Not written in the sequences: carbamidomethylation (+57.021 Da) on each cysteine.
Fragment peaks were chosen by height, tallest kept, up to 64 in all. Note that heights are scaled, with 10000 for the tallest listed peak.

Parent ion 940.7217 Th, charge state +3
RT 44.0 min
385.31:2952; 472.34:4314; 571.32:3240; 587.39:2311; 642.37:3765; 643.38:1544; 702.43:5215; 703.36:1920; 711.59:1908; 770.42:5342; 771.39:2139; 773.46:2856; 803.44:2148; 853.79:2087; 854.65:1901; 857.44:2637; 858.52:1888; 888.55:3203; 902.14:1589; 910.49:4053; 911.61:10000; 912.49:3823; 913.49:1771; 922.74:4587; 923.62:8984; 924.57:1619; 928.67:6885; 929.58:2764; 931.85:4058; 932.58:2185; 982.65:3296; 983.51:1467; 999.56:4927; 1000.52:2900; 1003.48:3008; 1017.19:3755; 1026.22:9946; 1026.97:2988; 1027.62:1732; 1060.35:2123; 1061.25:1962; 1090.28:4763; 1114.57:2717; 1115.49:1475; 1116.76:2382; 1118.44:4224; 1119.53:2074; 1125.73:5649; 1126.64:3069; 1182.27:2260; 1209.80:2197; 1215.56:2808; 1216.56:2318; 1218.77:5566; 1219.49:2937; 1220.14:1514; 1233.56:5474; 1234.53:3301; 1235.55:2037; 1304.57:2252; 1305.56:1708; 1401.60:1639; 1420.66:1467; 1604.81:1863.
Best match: AADAELAQSAADTDADADDDDADDSPLR
Match confidence: 99%
Alternatives: none
Modifications: none; Formula: C110H170N32O55; Precursor mass error: -2.0 ppm; Intensity explained: 64%; Bond coverage: 18 of 27; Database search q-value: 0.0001; Source protein: Uncharacterized protein (CHLRE_02g099800v5, A0A2K3E286); Species: Chlamydomonas reinhardtii; Measured neutral mass: 2819.143 Da; Residues whose order the peaks leave open: A1-E5, D14-D16, P26-R28
Matched peaks:
385.31:2952 (y(3)+); 472.34:4314 (y(4)+); 571.32:3240 (b(6)+); 587.39:2311 (y(5)+); 642.37:3765 (b(7)+); 643.38:1544 (b(7)+ 13C); 702.43:5215 (y(6)+); 703.36:1920 (y(6)+ 13C); 711.59:1908 (unknown); 770.42:5342 (b(8)+); 771.39:2139 (b(8)+ 13C); 773.46:2856 (y(7)+); 803.44:2148 (y(15)++); 853.79:2087 (y(16)++); 854.65:1901 (unknown); 857.44:2637 (b(9)+); 858.52:1888 (unknown); 888.55:3203 (y(8)+); 902.14:1589 (unknown); 910.49:4053 (b(10)-H2O+); 911.61:10000 (y(17)++); 912.49:3823 (unknown); 913.49:1771 (unknown); 922.74:4587 (unknown); 923.62:8984 (unknown); 924.57:1619 (unknown); 928.67:6885 (unknown); 929.58:2764 (unknown); 931.85:4058 (unknown); 932.58:2185 (unknown); 982.65:3296 (y(19)++); 983.51:1467 (unknown); 999.56:4927 (b(11)+); 1000.52:2900 (b(11)+ 13C); 1003.48:3008 (y(9)+); 1017.19:3755 (unknown); 1026.22:9946 (y(20)++); 1026.97:2988 (unknown); 1027.62:1732 (unknown); 1060.35:2123 (b(22)++); 1061.25:1962 (unknown); 1090.28:4763 (y(21)++); 1114.57:2717 (b(12)+); 1115.49:1475 (b(12)+ 13C); 1116.76:2382 (unknown); 1118.44:4224 (y(10)+); 1119.53:2074 (y(10)+ 13C); 1125.73:5649 (y(22)++); 1126.64:3069 (unknown); 1182.27:2260 (y(23)++); 1209.80:2197 (unknown); 1215.56:2808 (b(13)+); 1216.56:2318 (unknown); 1218.77:5566 (b(25)++); 1219.49:2937 (unknown); 1220.14:1514 (unknown); 1233.56:5474 (y(11)+); 1234.53:3301 (y(11)+ 13C); 1235.55:2037 (unknown); 1304.57:2252 (y(12)+); 1305.56:1708 (y(12)+ 13C); 1401.60:1639 (b(15)+ or y(13)-H2O+); 1420.66:1467 (unknown); 1604.81:1863 (unknown).

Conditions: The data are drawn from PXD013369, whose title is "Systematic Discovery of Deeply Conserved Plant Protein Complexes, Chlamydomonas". Origin (species): Chlamydomonas reinhardtii. Peptides were produced with trypsin as the protease. The technique used to fragment the peptides was CID. MS2 resolution: low (0.5 m/z tolerance).